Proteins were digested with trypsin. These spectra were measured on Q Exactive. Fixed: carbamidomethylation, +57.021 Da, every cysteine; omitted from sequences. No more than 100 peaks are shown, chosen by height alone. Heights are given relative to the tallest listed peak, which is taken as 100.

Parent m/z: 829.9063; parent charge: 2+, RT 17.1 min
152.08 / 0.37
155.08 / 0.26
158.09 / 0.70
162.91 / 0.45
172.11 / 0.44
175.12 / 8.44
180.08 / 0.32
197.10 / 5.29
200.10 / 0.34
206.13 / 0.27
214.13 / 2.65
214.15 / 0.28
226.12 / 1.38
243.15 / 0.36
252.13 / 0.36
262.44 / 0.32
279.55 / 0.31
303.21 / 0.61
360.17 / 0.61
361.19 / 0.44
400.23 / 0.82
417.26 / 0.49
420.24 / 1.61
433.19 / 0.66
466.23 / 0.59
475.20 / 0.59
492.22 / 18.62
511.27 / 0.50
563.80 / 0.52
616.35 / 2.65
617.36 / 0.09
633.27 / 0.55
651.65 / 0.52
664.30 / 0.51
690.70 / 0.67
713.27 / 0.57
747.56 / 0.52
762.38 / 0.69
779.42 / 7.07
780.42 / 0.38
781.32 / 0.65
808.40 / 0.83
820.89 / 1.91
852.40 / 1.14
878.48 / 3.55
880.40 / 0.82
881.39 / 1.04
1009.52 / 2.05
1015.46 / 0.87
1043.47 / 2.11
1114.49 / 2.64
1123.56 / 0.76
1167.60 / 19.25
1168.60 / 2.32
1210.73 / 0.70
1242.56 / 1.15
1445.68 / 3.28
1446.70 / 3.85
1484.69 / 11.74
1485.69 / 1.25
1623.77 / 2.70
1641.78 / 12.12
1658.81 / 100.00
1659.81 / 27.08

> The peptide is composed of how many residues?
14 residues in total.

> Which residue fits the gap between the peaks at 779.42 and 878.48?
That is a gap of 99.06, so it matches valine (V) (residue mass 99.07).

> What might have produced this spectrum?
GRYDGTMVYAQNKR
Probability: 0.99

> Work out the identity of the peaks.
158.09 y1-NH3, 172.11 int(AQ-CO), 175.12 y1, 197.10 b2-NH3, 200.10 int(AQ), 214.13 b2, 243.15 int(NK), 303.21 y2, 360.17 b3-NH3, 400.23 y3-NH3, 417.26 y3, 475.20 b4-NH3, 492.22 b4, 616.35 y5, 617.36 y5 13C, 633.27 b6-NH3, 762.38 y6-NH3, 779.42 y6, 780.42 y6 13C, 781.32 b7, 820.89 precursor-H2O(2+), 852.40 a8, 878.48 y7, 880.40 b8, 1009.52 y8, 1015.46 a9, 1043.47 b9, 1114.49 b10, 1167.60 y10, 1168.60 y10 13C, 1242.56 b11, 1445.68 y12, 1484.69 b13, 1485.69 b13 13C, 1658.81 precursor, 1659.81 precursor 13C

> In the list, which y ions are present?
y1, y2, y3, y5, y6, y7, y8, y10 and y12.

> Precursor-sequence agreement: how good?
Theoretical m/z 829.9070; mass error -0.9 ppm.

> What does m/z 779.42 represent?
The ion y6 accounts for m/z 779.42: the last 6 residues (YAQNKR), charge 1+.